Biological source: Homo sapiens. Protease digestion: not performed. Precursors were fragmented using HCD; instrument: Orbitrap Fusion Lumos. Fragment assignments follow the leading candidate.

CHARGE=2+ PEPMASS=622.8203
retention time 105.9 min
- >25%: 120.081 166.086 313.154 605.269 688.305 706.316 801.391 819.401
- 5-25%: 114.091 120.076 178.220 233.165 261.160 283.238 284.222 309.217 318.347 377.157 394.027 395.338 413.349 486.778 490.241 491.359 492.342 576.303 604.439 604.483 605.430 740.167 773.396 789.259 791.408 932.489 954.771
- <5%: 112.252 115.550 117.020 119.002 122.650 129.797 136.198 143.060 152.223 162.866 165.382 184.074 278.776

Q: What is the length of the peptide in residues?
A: 10 amino acid residues.

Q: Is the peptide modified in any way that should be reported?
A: Yes, it bears cyclisation to pyroglutamate on the N-terminus.

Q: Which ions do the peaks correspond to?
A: y_1 (166.086), y_2 (313.154), b_3 (377.157), b_4 (490.241), b_5 (605.269), b_6 (706.316), b_7 (819.401), b_8 (932.489), b_6-H2O (688.305), b_7-H2O (801.391), a_7 (791.408), int(LF-CO) (233.165), int(LF) (261.160), imm(F) (120.081)

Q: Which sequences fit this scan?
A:
* (-17.03)-QHQLDTILFF: 99%

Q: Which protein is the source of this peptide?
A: E3 ubiquitin-protein ligase RNF213 (RNF213, Q63HN8), residues 2477 to 2486.